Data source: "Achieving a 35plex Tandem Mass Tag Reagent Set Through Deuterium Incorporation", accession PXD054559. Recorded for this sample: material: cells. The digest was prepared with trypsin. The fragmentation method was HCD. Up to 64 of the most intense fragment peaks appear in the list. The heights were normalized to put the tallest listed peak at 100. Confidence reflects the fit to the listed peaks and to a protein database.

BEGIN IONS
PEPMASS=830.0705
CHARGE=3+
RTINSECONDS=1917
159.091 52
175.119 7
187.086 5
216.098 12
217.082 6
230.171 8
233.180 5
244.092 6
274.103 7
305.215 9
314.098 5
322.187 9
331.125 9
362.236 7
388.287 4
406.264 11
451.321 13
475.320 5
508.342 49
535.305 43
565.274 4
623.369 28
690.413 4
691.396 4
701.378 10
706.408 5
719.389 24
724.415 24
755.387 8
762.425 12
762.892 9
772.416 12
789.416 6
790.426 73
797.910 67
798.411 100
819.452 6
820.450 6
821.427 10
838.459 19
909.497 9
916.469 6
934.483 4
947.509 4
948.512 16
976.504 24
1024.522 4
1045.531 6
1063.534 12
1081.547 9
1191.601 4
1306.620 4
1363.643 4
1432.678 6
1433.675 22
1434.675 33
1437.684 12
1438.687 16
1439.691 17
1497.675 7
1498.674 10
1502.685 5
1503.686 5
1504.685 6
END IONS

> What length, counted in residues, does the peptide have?
18 residues in total.

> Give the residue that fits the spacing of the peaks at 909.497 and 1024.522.
Gap 115.025: aspartate (D), residue mass 115.027.

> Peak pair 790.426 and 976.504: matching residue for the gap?
The gap comes to 186.078. The residue that fits is tryptophan (W), residue mass 186.079.

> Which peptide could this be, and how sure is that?
[+304.2071]-TEPSAWSQDTGDANTN[+0.9840]GK[+304.2071], probability 0.99

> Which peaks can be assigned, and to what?
  451.321 y_1
  508.342 y_2
  623.369 y_3
  724.415 y_4
  838.459 y_5
  909.497 y_6
  1024.522 y_7
  1081.547 y_8
  406.264 b_1
  535.305 b_2
  719.389 b_4
  790.426 b_5
  976.504 b_6
  1063.534 b_7
  1191.601 b_8
  1306.620 b_9
  706.408 y_4-H2O
  820.450 y_5-H2O
  821.427 y_5-NH3
  701.378 b_4-H2O
  772.416 b_5-H2O
  1045.531 b_7-H2O
  691.396 a_4
  948.512 a_6
  216.098 internal SQ
  217.082 internal DT
  244.092 internal QD
  274.103 internal DTG
  331.125 internal SQD
  159.091 immonium W
  305.215 intact tag